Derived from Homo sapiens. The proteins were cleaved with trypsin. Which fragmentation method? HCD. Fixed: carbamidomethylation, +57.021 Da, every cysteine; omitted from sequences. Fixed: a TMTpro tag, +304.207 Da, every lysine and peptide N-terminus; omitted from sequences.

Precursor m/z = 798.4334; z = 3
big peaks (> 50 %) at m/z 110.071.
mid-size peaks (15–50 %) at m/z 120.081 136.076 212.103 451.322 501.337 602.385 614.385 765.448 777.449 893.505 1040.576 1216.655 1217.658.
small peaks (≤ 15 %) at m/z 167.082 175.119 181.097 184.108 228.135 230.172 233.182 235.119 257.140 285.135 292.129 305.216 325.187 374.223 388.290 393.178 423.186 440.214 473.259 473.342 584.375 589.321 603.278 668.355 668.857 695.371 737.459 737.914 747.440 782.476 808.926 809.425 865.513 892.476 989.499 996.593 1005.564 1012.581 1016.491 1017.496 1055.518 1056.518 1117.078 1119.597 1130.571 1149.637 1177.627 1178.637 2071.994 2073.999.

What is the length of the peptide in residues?
14 residues long.

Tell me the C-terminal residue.
Lysine, i.e. K.

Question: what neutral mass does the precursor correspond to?
Computed: 2392.278 Da. Method: (m/z − 1.00728) × 3.

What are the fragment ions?
y1 = 451.32, y2 = 614.39, y3 = 777.45, y4 = 892.48, y5 = 1005.56, y6 = 1119.60, y7 = 1216.66, b2 = 501.34, b3 = 602.39, b4 = 765.45, b5 = 893.51, b6 = 1040.58, b7 = 1177.63, b7++ = 589.32, b11++ = 808.93, y8-H2O++ = 668.36, b3-H2O = 584.38, b4-H2O = 747.44, a2 = 473.34, a5 = 865.51, a6 = 1012.58, a7 = 1149.64, int PN-CO = 184.11, int PN = 212.10, int NL = 228.14, int HP = 235.12, int FH-CO = 257.14, int FH = 285.14, int YQ = 292.13, int PNL = 325.19, int TYQ = 393.18, int PNLD = 440.21, int PNLDY = 603.28, immonium H = 110.07, immonium F = 120.08, immonium Y = 136.08, whole tag = 305.22, y8-H2O++ 13C = 668.86, b7 13C = 1178.64, y7 13C = 1217.66

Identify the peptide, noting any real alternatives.
1. PVTYQFHPNLDYYK	99%

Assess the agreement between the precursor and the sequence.
+3.0 ppm, based on a calculated m/z of 798.4310.

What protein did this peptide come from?
TBC1 domain family member 5 (TBC1D5, Q92609), residues 420 to 433.

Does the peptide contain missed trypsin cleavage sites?
No site was missed.